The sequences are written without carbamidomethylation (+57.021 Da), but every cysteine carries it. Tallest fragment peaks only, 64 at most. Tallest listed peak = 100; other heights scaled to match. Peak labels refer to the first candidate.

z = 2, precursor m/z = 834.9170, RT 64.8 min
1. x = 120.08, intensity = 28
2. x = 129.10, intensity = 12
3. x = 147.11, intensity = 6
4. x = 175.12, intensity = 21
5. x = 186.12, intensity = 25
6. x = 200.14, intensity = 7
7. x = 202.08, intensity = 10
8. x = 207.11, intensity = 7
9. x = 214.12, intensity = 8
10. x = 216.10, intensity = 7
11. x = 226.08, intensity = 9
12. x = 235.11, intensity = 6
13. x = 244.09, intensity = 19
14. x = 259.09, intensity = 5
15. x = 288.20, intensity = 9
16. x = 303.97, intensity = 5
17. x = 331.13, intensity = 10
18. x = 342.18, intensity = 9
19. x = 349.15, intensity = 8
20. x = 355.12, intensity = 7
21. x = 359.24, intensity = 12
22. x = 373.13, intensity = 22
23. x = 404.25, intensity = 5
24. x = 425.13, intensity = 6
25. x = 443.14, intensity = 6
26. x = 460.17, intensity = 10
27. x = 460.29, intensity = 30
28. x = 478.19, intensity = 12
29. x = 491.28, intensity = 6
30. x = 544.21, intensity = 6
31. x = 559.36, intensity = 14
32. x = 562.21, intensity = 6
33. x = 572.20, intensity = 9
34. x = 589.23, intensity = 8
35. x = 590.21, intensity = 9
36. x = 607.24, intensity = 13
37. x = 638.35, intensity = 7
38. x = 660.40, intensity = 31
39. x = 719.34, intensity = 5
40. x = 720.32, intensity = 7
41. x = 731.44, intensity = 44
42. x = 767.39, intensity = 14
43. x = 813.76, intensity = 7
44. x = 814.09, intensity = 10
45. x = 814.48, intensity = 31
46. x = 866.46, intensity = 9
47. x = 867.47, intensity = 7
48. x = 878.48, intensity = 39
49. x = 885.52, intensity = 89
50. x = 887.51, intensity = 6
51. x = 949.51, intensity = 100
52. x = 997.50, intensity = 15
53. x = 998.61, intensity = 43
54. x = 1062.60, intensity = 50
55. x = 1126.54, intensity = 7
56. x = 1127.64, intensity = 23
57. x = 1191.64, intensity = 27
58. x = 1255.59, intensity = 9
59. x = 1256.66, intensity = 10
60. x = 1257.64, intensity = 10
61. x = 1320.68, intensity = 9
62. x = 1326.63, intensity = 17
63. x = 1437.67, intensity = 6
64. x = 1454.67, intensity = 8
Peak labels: 120.08 (Imm-F), 175.12 (y1), 202.08 (SN internal), 207.11 (a2), 216.10 (NE-CO internal), 226.08 (NE-H2O internal), 235.11 (b2), 244.09 (NE internal), 259.09 (EE internal), 288.20 (y2), 349.15 (b3), 355.12 (NEE-H2O internal), 359.24 (y3), 373.13 (NEE internal), 460.29 (y4), 478.19 (b4), 559.36 (y5), 589.23 (b5-H2O), 590.21 (b5-NH3), 607.24 (b5), 660.40 (y6), 720.32 (b6), 731.44 (y7), 814.48 (y8-CH4SO), 878.48 (y8), 885.52 (y9-CH4SO), 949.51 (y9), 998.61 (y10-CH4SO), 1062.60 (y10), 1127.64 (y11-CH4SO), 1191.64 (y11), 1320.68 (y12)
Peptide matches: {"FSNEEIAM[Oxidation]ATVTALR": "almost certain, 99%"}
Modifications: oxidation on M8; Chemical formula: C71H117N19O25S; Theoretical neutral mass: 1667.8189 Da; Share of listed intensity explained: 73%; Cleavages seen: 13 of 14; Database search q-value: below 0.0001; Observed mass: 1667.819 Da; Order not shown by the fragments: F1-S2
Probably mixed in: NVQAEEMVEFSSGLK (2+), giving 147.11 (y1), 214.12 (b2), 342.18 (b3), 404.25 (y4), 491.28 (y5), 638.35 (y6), 767.39 (y7), 866.46 (y8), 997.50 (y9), 1126.54 (y10), 1255.59 (y11), 1326.63 (y12), 1454.67 (y13)

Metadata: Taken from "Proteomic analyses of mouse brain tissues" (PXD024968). Derived from Mus musculus. enzyme=trypsin. Precursors were fragmented using HCD; instrument: Q Exactive HF.